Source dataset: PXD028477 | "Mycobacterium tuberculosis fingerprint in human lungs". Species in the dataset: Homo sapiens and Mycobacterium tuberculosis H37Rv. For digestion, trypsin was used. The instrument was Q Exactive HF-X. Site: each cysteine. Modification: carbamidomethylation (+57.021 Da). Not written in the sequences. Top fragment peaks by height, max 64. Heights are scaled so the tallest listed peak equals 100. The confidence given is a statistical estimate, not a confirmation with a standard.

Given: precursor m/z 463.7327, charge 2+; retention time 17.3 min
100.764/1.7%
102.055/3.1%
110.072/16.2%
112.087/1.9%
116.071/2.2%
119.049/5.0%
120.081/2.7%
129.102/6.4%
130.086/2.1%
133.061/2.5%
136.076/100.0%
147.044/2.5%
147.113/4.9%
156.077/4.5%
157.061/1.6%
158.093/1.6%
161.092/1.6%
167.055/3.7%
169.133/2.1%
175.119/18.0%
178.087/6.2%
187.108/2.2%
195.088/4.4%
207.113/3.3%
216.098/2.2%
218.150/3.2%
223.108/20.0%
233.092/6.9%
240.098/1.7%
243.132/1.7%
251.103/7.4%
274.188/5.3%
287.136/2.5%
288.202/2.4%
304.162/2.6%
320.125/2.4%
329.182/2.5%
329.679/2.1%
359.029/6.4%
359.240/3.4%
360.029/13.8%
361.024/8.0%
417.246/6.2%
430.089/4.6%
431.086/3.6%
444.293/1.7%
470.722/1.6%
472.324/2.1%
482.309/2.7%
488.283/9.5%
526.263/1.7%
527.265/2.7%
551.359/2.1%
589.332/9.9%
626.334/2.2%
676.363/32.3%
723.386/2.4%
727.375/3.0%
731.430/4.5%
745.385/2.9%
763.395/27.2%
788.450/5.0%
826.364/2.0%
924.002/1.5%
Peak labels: 136.076 = immonium Y | 676.363 = y6+ | 763.395 = y7+ | 223.108 = a2+ | 175.119 = y1+ | 589.332 = y5+ | 488.283 = y4+ | 251.103 = b2+ | 233.092 = b2-H2O+ | 417.246 = y3+ | 102.055 = immonium E | 745.385 = y7-H2O+ | 304.162 = y2+ | 287.136 = y2-NH3+ | 320.125 = b3-H2O+ | 329.679 = y6-H2O++ | 112.087 = immonium R-NH3 | 243.132 = int LE | 158.093 = y1-NH3+
Call: YSSTALER (confident)
PTMs: none
Elemental formula: C39H63N11O15
Calculated mass: 925.4505 Da
Protein: Peptidoglycan D,D-transpeptidase PbpA (pbpA, P9WKD1)
Residues: 95-102
Residues the ladder does not order: none